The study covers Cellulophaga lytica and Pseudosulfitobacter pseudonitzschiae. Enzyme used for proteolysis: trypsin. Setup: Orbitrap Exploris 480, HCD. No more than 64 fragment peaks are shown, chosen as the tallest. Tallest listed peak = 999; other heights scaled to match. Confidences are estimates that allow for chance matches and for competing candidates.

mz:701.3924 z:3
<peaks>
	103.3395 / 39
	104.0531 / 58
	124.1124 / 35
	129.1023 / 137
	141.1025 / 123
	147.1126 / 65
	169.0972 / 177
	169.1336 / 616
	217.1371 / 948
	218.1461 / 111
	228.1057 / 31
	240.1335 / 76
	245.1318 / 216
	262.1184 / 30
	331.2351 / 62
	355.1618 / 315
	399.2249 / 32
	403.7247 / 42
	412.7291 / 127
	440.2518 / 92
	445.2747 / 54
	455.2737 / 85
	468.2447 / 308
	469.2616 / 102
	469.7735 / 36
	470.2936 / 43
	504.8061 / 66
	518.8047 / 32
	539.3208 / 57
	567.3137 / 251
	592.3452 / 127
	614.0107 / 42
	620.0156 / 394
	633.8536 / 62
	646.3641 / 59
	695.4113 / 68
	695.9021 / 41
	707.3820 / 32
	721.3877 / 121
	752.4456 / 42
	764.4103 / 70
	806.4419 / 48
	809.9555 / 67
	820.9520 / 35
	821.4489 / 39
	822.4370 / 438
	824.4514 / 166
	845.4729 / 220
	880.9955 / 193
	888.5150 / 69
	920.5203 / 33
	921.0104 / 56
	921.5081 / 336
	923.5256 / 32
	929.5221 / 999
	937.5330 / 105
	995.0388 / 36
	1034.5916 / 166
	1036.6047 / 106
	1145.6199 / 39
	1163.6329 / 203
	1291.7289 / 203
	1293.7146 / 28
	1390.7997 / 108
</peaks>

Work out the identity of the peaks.
147.1126 y(1)+
331.2351 y(3)+
445.2747 y(4)+
592.3452 y(5)+
721.3877 y(6)+
822.4370 y(7)+
921.5081 y(8)+
1034.5916 y(9)+
1163.6329 y(10)+
1291.7289 y(11)+
646.3641 y(11)++
1390.7997 y(12)+
695.9021 y(12)++
752.4456 y(13)++
809.9555 y(14)++
845.4729 y(15)++
880.9955 y(16)++
929.5221 y(17)++
620.0156 y(17)+++
995.0388 y(18)++
245.1318 b(2)+
129.1023 y(1)-H2O+
1145.6199 y(10)-H2O+
920.5203 y(17)-H2O++
921.0104 y(17)-NH3++
217.1371 a(2)+
141.1025 internal PA-CO
169.0972 internal PA
240.1335 internal PAA
262.1184 internal FN
355.1618 internal PAAD
399.2249 internal ADIV
468.2447 internal PAADI
567.3137 internal PAADIV
104.0531 imm M

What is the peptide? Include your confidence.
IMPAADIVKEIVTEFNLAK - 99%